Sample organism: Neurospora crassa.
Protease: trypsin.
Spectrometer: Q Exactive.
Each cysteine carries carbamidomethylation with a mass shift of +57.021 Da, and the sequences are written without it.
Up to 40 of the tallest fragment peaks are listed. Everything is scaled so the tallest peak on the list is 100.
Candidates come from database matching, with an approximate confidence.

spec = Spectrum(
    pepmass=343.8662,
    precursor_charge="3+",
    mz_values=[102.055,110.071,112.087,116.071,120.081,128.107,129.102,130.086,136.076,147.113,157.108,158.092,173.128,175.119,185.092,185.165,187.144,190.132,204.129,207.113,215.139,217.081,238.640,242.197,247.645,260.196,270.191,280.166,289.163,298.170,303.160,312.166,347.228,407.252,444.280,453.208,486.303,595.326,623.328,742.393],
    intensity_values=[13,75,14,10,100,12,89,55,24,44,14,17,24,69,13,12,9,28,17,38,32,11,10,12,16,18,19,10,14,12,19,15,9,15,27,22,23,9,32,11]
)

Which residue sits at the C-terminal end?
Lysine (K).

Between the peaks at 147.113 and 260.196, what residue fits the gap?
Measured gap 113.083 versus residue mass 113.084: a match to leucine or isoleucine (L/I).

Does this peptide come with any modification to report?
None.

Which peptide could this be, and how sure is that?
RLHSEFIK (firm)

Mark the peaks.
immonium E	102.055
immonium H	110.071
immonium R-NH3	112.087
immonium F	120.081
y1-H2O	129.102
y1-NH3	130.086
y1	147.113
b3++	204.129
int(SE)	217.081
b4-H2O++	238.640
a2	242.197
b4++	247.645
y2	260.196
b2	270.191
b5-H2O++	303.160
b5++	312.166
b3	407.252
a5	595.326
b5	623.328
y6-H2O	742.393